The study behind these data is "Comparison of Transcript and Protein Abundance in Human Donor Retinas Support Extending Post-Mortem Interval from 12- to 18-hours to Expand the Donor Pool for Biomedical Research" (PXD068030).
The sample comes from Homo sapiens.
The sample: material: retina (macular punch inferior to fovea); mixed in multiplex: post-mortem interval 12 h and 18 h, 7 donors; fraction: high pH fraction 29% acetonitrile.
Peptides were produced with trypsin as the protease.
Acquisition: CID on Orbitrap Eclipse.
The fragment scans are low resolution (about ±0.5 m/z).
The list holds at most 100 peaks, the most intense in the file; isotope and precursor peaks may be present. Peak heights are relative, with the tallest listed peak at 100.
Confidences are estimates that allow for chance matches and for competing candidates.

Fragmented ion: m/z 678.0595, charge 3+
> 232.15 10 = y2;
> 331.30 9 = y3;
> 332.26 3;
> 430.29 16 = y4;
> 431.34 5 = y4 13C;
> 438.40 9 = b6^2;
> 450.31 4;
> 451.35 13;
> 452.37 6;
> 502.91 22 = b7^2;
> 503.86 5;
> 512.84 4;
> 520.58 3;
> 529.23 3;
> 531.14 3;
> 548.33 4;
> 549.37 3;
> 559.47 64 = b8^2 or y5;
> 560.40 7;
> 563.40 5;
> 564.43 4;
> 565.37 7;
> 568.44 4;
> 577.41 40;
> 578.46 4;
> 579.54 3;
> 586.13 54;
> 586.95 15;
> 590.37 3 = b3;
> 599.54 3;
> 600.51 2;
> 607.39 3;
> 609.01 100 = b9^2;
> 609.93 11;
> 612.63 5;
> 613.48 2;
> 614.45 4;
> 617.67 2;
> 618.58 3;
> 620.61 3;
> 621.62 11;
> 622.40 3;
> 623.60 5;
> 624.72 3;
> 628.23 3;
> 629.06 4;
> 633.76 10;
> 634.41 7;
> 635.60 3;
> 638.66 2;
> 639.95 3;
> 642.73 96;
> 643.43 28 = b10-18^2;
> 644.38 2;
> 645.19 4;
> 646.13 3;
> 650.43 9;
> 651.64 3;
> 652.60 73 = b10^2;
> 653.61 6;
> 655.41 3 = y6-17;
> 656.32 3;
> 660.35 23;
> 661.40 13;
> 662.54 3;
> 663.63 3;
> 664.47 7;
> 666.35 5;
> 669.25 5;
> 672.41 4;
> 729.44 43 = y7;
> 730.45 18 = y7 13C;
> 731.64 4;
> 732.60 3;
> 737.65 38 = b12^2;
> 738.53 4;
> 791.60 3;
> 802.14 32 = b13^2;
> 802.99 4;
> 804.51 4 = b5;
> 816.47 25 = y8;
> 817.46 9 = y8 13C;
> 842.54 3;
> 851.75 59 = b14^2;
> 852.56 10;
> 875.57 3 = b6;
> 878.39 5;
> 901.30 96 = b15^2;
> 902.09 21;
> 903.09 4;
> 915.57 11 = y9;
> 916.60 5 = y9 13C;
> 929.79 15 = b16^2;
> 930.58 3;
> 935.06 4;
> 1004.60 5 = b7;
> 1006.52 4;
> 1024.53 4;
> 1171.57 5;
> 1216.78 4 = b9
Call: (tmtpro)-ADVTLAELVSGLEVVGR (confidence 0.90)
PTMs: a TMTpro tag on the N-terminus | Error: +1.5 ppm | Bonds covered: 12 of 16 | Source protein: Guanine nucleotide-binding protein G(I)/G(S)/G(T) subunit beta-3 (GNB3, P16520) | Position in protein: 26-42 | Organism: Homo sapiens | Stretches of unproven order: A1-V3, T4-L5, G11-L12